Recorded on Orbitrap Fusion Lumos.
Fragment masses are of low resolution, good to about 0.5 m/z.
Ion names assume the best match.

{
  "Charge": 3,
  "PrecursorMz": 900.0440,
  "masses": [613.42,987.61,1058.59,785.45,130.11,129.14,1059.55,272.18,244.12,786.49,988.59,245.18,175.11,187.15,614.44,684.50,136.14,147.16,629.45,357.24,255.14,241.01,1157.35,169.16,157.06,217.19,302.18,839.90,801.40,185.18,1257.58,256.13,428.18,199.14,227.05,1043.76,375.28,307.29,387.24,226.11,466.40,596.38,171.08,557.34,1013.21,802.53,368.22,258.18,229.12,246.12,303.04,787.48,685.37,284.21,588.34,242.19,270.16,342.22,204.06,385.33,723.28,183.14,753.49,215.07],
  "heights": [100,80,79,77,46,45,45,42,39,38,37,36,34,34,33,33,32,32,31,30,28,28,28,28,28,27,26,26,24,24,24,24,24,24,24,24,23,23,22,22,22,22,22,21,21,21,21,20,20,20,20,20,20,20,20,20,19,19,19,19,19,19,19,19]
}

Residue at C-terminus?
That is arginine (R).

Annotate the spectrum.
175.11: y1 +R
272.18: y2 +P
385.33: y3 +L
613.42: y5 +PM
307.29: y5++
684.50: y6 +A
785.45: y7 +T
987.61: y9 +SD
1058.59: y10 +A
130.11: b1 +(+42.01)-S
387.24: b3 +EQ
801.40: b6 +ERE
1043.76: b18++
1157.35: b20++ +PM
596.38: y5-NH3
1257.58: b10-H3PO4
629.45: b10-H3PO4++
614.44: y5 13C
786.49: y7 13C
988.59: y9 13C
1059.55: y10 13C

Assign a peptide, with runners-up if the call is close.
(+42.01)-SEQERET(+79.97)EEDEGVASDTAPMLPR (prob. 95%)